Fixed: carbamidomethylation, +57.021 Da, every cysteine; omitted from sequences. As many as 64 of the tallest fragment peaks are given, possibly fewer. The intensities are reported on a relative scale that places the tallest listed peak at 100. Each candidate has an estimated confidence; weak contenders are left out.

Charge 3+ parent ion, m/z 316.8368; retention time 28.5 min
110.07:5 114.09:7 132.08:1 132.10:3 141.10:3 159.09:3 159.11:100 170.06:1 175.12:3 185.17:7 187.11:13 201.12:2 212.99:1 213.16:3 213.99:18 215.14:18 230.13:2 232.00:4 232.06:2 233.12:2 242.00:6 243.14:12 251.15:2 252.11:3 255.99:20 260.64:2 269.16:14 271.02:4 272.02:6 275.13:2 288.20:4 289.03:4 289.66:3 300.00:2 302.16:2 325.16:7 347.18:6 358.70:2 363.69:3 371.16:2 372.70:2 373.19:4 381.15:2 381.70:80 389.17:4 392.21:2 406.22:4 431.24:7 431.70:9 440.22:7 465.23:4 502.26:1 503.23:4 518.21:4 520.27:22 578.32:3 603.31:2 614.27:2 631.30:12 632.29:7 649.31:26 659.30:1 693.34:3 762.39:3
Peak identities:
* 159.11 = a(2)
* 381.70 = y(6)++
* 649.31 = y(5)
* 520.27 = y(4)
* 215.14 = int(LE-CO)
* 269.16 = y(2)
* 187.11 = b(2)
* 243.14 = int(LE)
* 631.30 = y(5)-H2O
* 325.16 = y(5)++
* 431.24 = y(7)++
* 114.09 = y(1)-H2O
* 185.17 = int(VL-CO)
* 110.07 = H immonium
* 406.22 = y(3)
* 373.19 = y(6)-NH3++
* 389.17 = int(NHH)
* 503.23 = y(4)-NH3
* 518.21 = int(ENHH)
* 762.39 = y(6)
* 132.10 = y(1)
* 213.16 = int(VL)
* 252.11 = int(NH)
* 260.64 = y(4)++
* 372.70 = y(6)-H2O++
* 381.15 = int(ENH)
* 275.13 = int(HH)
* 251.15 = y(2)-H2O
* 502.26 = y(4)-H2O
Sequence: SVLENHHI [0.50]; or SVLENHHL [0.50]
I/L variants: identical fragment masses.
Neutral mass: 947.489 Da

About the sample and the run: Sample organism: Homo sapiens. Fragmentation: HCD.